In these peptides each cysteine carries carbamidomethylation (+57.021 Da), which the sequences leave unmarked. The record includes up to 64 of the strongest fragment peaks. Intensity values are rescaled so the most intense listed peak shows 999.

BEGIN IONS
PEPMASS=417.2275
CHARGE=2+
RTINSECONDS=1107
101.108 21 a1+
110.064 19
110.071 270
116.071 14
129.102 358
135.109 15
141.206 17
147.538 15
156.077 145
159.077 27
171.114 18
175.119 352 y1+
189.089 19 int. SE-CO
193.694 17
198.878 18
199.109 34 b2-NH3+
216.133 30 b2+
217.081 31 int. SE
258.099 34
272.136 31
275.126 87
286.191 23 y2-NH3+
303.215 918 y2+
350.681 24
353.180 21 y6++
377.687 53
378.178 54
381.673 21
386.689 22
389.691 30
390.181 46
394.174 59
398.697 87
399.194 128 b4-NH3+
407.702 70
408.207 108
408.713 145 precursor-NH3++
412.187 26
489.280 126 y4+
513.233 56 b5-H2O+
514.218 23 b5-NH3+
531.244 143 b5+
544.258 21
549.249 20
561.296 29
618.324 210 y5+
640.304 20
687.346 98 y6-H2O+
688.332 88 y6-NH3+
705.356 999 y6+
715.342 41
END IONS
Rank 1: KSEADKR (0.99)
PTMs: none; Formula: C33H60N12O13; Theoretical neutral mass: 832.4403 Da; Precursor mass error: +0.2 ppm; Protein match: Acetyl-CoA acetyltransferase, cytosolic (ACAT2, Q9BWD1); Order not fixed by the main ion series: A4-D5

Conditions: The sample derives from Homo sapiens. The sample: strain: Huh7.5; material: hepatoma cells; treatment: transfected with eYFP-ATZ; extract: GFP-Trap pull-down of eYFP-ATZ. Protein cleavage by trypsin. Fragmented using HCD.